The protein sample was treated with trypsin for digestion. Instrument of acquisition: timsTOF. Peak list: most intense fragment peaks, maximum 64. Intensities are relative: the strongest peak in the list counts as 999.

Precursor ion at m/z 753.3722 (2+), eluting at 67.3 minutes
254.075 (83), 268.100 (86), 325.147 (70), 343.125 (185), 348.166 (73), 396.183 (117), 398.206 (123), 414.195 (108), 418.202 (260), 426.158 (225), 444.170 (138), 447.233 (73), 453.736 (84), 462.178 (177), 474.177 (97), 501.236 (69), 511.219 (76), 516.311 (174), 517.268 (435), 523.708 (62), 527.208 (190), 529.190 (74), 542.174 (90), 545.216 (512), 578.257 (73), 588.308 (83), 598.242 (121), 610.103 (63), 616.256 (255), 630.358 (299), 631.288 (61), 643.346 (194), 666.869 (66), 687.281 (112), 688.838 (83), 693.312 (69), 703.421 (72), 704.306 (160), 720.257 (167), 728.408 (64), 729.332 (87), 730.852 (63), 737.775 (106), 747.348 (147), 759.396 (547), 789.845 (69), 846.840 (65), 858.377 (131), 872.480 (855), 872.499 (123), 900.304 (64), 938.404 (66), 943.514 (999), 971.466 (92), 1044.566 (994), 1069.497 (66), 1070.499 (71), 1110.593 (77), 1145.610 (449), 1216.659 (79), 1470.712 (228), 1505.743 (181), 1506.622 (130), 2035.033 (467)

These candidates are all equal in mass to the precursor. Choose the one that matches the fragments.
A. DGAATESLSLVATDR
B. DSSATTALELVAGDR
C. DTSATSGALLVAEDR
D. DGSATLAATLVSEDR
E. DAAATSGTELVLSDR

Final answer: B, DSSATTALELVAGDR. Match counts for b and y ions: 1 for A, 11 for B, 1 for C, 1 for D and 0 for E.

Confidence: 99%
Peaks accounted for: b4-H2O (343.125); y4 (418.202); b5-H2O (444.170); b5 (462.178); y5 (517.268); b6-H2O (545.216); b7-H2O (616.256); y6 (630.358); b8-H2O (729.332); b8 (747.348); y7 (759.396); b9-H2O (858.377); y8 (872.480); y9 (943.514); b10-H2O (971.466); y10 (1044.566); y11 (1145.610); y12 (1216.659); precursor (1505.743)